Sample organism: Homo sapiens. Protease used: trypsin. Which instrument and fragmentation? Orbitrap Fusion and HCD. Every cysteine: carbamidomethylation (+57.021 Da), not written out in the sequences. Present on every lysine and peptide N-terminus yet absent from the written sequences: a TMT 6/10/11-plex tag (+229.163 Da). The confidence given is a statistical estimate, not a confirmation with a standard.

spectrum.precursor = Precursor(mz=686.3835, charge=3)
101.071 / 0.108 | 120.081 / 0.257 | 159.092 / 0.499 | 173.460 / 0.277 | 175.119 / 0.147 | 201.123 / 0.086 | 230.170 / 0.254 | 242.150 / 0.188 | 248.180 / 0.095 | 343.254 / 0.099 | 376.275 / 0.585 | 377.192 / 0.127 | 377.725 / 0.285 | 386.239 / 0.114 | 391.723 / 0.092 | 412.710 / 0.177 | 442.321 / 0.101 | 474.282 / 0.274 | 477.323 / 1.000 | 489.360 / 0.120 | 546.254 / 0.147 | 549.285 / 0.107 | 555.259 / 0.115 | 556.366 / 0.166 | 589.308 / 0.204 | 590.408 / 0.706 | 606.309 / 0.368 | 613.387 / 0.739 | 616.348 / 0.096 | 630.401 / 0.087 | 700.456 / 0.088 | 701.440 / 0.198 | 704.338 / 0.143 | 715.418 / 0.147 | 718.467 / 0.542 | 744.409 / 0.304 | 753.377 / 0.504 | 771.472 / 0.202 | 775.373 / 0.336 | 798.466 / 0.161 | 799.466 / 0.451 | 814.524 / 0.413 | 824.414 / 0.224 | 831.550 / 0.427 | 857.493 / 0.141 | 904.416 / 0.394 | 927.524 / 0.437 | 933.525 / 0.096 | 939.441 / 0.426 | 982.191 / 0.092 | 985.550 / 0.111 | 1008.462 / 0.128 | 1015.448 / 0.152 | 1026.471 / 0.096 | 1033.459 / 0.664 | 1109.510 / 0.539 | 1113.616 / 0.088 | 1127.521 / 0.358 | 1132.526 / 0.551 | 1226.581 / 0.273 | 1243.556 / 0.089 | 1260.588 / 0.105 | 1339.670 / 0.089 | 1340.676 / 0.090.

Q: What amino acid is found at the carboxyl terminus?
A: It is lysine (K).

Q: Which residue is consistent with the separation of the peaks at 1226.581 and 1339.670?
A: Between the peaks lies a gap of 113.089, matching leucine or isoleucine (L/I), for which the residue mass is 113.084.

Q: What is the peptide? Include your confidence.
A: DGFGFADSTVLQLTK - 99%

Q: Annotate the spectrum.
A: 477.32 = y2; 590.41 = y3; 376.28 = y1; 718.47 = y4; 1109.51 = b9-H2O; 753.38 = b5; 831.55 = y5; 939.44 = b7; 814.52 = y5-NH3; 606.31 = b4; 1127.52 = b9; 1226.58 = b10; 120.08 = imm(F); 230.17 = cleaved tag; 824.41 = b6; 701.44 = y4-NH3; 242.15 = internal LQ; 1008.46 = b8-H2O; 101.07 = imm(Q); 549.29 = b3; 1026.47 = b8; 1340.68 = b11 iso1; 1339.67 = b11; 700.46 = y4-H2O; 201.12 = internal TV

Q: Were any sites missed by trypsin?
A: No missed sites.

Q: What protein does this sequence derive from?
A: Nucleoside diphosphate phosphatase ENTPD5 (ENTPD5, O75356), residues 389 to 403.

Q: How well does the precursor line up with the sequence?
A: theoretical_mz=686.3822; error=+2.0 ppm.